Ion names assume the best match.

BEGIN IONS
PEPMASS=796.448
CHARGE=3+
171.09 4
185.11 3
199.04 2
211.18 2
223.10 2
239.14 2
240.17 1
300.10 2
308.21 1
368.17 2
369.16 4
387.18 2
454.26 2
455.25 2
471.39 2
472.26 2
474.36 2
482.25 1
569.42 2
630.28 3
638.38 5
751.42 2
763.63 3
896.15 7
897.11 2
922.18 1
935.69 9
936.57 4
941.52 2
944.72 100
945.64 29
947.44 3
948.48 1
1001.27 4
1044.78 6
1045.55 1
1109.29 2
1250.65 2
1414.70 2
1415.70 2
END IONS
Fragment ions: no ion series assigned
Ranked matches: unknown
Observed mass: 2386.322 Da

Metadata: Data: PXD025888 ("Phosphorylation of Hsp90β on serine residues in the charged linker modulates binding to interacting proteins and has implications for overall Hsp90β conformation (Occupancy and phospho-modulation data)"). The sample was taken from Homo sapiens. Recorded on Orbitrap Fusion. The fragment scans are low resolution (about ±0.5 m/z).